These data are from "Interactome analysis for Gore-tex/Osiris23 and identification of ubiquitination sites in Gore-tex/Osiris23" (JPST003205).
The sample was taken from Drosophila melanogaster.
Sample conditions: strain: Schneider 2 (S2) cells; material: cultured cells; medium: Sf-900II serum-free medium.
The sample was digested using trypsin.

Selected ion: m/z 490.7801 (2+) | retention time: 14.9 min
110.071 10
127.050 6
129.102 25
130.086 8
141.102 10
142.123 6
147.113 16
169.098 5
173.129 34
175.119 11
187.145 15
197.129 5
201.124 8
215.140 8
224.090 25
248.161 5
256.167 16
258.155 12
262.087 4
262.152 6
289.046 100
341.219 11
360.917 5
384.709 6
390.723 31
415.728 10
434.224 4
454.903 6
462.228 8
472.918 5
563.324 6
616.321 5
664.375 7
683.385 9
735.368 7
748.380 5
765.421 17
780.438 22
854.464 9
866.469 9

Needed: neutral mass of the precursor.
Result 979.546 Da; calc: (m/z − 1.00728) × 2.

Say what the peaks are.
H immonium	110.07
y1-H2O	129.10
y1-NH3	130.09
y1	147.11
a2	173.13
b2	201.12
y7^2+	390.72
b6-H2O	616.32
y6	683.39
y7	780.44

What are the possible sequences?
- SIPAQHTVK - confident

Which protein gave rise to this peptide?
FI04003p (CG1371-RA, B9EQR0), residues 981 to 989; the same sequence is also encoded elsewhere (other genes: 2).

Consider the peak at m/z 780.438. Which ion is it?
The peak at m/z 780.438 is assigned to y7, which represents the last 7 residues (PAQHTVK), charge 1+.

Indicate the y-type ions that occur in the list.
y1, y6 and y7.

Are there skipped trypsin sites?
None were missed.